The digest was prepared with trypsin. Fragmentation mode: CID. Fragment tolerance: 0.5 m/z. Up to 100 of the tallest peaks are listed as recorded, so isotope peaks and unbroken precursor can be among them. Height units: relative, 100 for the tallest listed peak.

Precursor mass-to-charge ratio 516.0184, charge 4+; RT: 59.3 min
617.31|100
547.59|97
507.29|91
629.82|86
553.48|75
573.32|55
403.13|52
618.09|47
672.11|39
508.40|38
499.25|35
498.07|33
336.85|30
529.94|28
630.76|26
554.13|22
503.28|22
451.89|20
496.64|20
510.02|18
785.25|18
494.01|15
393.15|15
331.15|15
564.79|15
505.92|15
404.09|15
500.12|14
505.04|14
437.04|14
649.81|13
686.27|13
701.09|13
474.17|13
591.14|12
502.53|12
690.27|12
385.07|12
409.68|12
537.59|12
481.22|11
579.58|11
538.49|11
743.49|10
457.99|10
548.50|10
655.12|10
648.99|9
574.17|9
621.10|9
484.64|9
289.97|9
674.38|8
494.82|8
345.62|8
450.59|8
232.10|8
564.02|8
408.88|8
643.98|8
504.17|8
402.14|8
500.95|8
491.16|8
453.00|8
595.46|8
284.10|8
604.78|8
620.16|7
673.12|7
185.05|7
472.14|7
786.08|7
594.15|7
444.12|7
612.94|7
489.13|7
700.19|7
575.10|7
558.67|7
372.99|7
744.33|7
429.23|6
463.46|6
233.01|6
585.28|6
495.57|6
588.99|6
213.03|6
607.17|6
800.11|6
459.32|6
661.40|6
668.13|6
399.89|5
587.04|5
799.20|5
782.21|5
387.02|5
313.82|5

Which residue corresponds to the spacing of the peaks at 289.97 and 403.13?
Spacing 113.16 -> leucine or isoleucine (L/I), residue mass 113.08.

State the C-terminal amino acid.
Arginine [R].

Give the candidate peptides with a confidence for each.
ANLHHVWDTAIIDTALDR
Confidence in the match: 99%

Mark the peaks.
m/z 289.97: y(2)
m/z 403.13: y(3)
m/z 404.09: y(3) 13C
m/z 474.17: y(4)
m/z 537.59: b(9)^2
m/z 573.32: b(10)^2 or b(5)
m/z 629.82: b(11)^2 or b(17)^3
m/z 672.11: b(6)
m/z 673.12: b(6) 13C
m/z 686.27: b(12)^2 or y(12)-18^2
m/z 690.27: y(6)

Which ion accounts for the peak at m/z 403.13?
The identity of the m/z 403.13 peak is y(3): the last 3 residues (LDR), charge 1+.

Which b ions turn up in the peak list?
b6 and b9.